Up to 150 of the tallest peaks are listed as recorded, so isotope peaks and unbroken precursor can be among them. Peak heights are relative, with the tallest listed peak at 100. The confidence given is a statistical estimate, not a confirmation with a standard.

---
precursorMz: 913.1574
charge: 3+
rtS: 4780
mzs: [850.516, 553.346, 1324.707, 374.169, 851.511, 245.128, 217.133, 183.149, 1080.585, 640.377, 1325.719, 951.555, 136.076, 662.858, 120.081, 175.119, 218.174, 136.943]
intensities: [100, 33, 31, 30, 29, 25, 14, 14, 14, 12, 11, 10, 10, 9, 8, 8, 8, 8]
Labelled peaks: 175.12: y1 | 553.35: y5 | 640.38: y6 | 850.52: y8 | 951.56: y9 | 1080.59: y10 | 1324.71: y12 | 662.86: y12 2+ | 217.13: int(PF-CO) | 245.13: int(PF) | 374.17: int(PFE) | 120.08: immonium F | 136.08: immonium Y | 1325.72: y12 M+1
Best hit: LLYGESPWGVTPIPFETPLSPPIAR
Assignment confidence: 90%
Mods: none | Monoisotopic mass: 2736.4527 Da | Error: -0.8 ppm | Explained intensity: 84% | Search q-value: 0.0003 | Protein match: Acetyl-CoA carboxylase 2 (Acacb, E9Q4Z2) | Position in protein: 611-635 | Protein's organism: Mus musculus

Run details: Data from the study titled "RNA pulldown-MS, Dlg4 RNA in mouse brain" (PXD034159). The analysed material came from Mus musculus. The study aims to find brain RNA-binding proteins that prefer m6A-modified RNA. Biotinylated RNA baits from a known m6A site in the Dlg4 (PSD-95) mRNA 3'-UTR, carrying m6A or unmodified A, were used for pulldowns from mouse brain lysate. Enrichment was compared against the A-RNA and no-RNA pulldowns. The sample: material: brain lysate; extract: RNA pulldown eluate (biotin elution). The proteins had been digested by trypsin. Spectrometer: Q Exactive HF.